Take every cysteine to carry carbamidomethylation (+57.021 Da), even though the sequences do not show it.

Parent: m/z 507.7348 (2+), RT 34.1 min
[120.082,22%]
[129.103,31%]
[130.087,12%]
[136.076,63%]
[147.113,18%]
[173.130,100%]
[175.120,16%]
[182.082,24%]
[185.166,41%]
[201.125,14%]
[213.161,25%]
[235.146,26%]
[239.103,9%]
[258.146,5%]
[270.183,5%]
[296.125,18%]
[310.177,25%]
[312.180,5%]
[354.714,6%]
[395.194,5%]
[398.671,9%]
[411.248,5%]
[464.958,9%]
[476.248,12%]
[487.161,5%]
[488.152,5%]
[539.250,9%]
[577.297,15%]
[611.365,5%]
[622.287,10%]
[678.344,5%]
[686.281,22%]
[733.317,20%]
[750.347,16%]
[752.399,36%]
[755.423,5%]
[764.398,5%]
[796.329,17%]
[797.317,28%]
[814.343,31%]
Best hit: SLQM(+15.99)NDYK, 0.99
PTMs: oxidation on M4
Chemical formula: C42H67N11O16S
Calculated mass: 1013.4488 Da
Precursor error: +6.2 ppm
From protein: Mediator of RNA polymerase II transcription subunit 23 (MED23, Q9ULK4)
Position in protein: 466-473
Organism: Homo sapiens
Order not fixed by the main ion series: S1-L2, N5-D6
Identified fragments: 147.113: y1; 310.177: y2; 539.250: y4; 686.281: y5; 814.343: y6; 201.125: b2; 129.103: y1-H2O; 130.087: y1-NH3; 622.287: y5-CH4SO; 750.347: y6-CH4SO; 796.329: y6-H2O; 797.317: y6-NH3; 398.671: y6-H2O^2+; 173.130: a2; 136.076: immonium Y

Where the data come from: Origin (species): Homo sapiens. The digestion used trypsin. These are HCD spectra.